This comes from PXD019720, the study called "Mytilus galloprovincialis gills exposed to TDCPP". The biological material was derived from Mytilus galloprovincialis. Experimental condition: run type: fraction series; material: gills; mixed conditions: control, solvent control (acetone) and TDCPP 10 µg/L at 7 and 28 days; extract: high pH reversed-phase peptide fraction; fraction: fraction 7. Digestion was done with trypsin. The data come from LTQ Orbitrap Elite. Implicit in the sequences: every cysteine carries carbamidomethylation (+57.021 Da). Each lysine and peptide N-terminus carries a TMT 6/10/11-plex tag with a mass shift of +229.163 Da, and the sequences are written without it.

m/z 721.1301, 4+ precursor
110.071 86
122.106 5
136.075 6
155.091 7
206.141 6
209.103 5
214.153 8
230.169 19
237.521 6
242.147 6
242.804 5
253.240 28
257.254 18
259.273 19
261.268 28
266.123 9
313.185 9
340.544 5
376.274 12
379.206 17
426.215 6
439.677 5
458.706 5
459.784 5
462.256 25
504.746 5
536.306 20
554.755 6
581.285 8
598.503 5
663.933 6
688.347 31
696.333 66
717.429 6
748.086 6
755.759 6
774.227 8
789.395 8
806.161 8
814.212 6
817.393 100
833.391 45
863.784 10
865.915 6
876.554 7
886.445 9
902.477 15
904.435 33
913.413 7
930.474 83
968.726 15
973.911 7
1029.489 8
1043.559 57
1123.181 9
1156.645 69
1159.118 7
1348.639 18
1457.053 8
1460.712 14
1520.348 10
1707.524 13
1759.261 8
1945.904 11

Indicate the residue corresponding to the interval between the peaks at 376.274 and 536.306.
Difference 160.032, in line with cysteine (C) with carbamidomethylation (residue mass 160.031).

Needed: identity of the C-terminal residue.
Lysine, symbol K.

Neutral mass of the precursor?
2880.491 Da, the result of (m/z minus 1.00728) times 4.

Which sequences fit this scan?
MTPEELLLHQIAMLQAHCCK
How sure: 99%

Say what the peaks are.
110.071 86 imm. H
122.106 5 unassigned
136.075 6 unassigned
155.091 7 unassigned
206.141 6 unassigned
209.103 5 int. AH
214.153 8 int. QI-CO
230.169 19 tag ion
237.521 6 unassigned
242.147 6 int. QI
242.804 5 unassigned
253.240 28 unassigned
257.254 18 unassigned
259.273 19 unassigned
261.268 28 unassigned
266.123 9 int. HQ
313.185 9 int. QIA
340.544 5 unassigned
376.274 12 y1
379.206 17 int. LHQ
426.215 6 y8+++
439.677 5 unassigned
458.706 5 unassigned
459.784 5 unassigned
462.256 25 b2
504.746 5 unassigned
536.306 20 y2
554.755 6 unassigned
581.285 8 unassigned
598.503 5 unassigned
663.933 6 unassigned
688.347 31 b4
696.333 66 y3
717.429 6 unassigned
748.086 6 unassigned
755.759 6 unassigned
774.227 8 unassigned
789.395 8 a5
806.161 8 unassigned
814.212 6 unassigned
817.393 100 b5
833.391 45 y4
863.784 10 unassigned
865.915 6 unassigned
876.554 7 unassigned
886.445 9 unassigned
902.477 15 a6
904.435 33 y5
913.413 7 unassigned
930.474 83 b6
968.726 15 unassigned
973.911 7 unassigned
1029.489 8 unassigned
1043.559 57 b7
1123.181 9 unassigned
1156.645 69 b8
1159.118 7 unassigned
1348.639 18 unassigned
1457.053 8 unassigned
1460.712 14 y10
1520.348 10 unassigned
1707.524 13 unassigned
1759.261 8 unassigned
1945.904 11 unassigned

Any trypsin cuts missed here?
No missed cleavages.

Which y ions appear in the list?
y1, y2, y3, y4, y5, y8 and y10.

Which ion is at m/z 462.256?
Peak at m/z 462.256, assigned b2: the first 2 residues (MT), charge 1+.